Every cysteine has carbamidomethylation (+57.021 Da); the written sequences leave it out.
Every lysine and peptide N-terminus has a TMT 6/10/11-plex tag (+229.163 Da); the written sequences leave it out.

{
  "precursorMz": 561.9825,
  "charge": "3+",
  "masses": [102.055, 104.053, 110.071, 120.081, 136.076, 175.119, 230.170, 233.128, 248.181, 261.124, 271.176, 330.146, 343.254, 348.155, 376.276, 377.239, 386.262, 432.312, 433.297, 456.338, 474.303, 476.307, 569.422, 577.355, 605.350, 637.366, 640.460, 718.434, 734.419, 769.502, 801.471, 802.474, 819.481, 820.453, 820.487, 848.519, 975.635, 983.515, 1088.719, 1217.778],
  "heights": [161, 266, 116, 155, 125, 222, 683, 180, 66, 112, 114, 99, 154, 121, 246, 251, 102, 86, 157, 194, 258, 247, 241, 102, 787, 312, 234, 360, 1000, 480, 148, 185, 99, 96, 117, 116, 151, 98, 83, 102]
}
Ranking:
1. FVELTMPYSVIR - very high
Mass error: -0.7 ppm
Intensity explained: 66%
Cleavages seen: 9 of 11
Measured neutral mass: 1682.926 Da
Termini: one end was not made by the enzyme
Fragment annotation: immonium E at 102.055, immonium M at 104.053, immonium F at 120.081, immonium Y at 136.076, y1 at 175.119, whole tag at 230.170, int PY-CO at 233.128, int PY at 261.124, y2-NH3 at 271.176, int TMP at 330.146, int PYS at 348.155, b1 at 377.239, y4 at 474.303, b2 at 476.307, a3 at 577.355, b3 at 605.350, y5 at 637.366, b4 at 718.434, y6 at 734.419, b5-H2O at 801.471, b5 at 819.481

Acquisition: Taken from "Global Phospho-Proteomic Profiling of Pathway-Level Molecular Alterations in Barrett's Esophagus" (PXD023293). The sample originates from Homo sapiens. The sample: material: esophageal biopsy; multiplexed: Barrett's esophagus, paired adjacent normal and non-Barrett's control biopsies. Protease: trypsin. MS used: Q Exactive HF-X. Fragments with a clear isotope pattern were recalculated as singly charged ions.